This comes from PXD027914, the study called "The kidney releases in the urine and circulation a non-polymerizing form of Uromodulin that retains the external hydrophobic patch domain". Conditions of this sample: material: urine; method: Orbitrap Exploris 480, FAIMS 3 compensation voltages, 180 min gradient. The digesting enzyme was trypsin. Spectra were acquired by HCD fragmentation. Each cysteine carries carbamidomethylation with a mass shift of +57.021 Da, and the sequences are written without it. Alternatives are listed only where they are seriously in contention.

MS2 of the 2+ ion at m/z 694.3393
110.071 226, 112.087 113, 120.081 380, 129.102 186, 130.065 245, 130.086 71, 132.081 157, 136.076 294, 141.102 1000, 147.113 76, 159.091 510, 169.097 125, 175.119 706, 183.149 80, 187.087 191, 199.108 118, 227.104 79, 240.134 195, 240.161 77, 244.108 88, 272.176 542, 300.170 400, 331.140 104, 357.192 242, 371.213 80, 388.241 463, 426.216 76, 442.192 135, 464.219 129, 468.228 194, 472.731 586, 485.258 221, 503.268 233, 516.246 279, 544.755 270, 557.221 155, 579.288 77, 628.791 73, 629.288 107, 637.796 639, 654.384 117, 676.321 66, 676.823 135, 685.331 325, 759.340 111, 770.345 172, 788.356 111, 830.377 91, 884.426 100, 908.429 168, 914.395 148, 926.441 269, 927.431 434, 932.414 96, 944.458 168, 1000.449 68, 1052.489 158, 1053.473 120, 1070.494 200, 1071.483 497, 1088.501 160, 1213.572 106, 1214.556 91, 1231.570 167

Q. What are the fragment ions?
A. 175.12 -> y1, 388.24 -> y3, 503.27 -> y4, 944.46 -> y9, 472.73 -> y9 2+, 516.25 -> y10 2+, 1088.50 -> y11, 544.76 -> y11 2+, 637.80 -> y12 2+, 300.17 -> b2, 357.19 -> b3, 1000.45 -> b10, 1213.57 -> b12, 371.21 -> y3-NH3, 485.26 -> y4-H2O, 759.34 -> y7-NH3, 830.38 -> y8-NH3, 926.44 -> y9-H2O, 927.43 -> y9-NH3, 464.22 -> y9-NH3 2+, 1070.49 -> y11-H2O, 1071.48 -> y11-NH3, 628.79 -> y12-H2O 2+, 629.29 -> y12-NH3 2+, 426.22 -> b4-H2O, 272.18 -> a2, 685.33 -> precursor-H2O 2+, 141.10 -> int PA-CO, 169.10 -> int PA, 240.13 -> int PAA, 244.11 -> int WG, 331.14 -> int WGS, 442.19 -> int PAASD, 557.22 -> int PAASDD, 112.09 -> immonium R-NH3, 159.09 -> immonium W

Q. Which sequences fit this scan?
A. LWGSPAASDDGRR
Confidence: very strong, 99%

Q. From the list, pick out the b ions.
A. b2, b3, b10 and b12.

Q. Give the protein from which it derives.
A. Inter-alpha-trypsin inhibitor heavy chain H4 (ITIH4, Q14624), residues 883 to 895.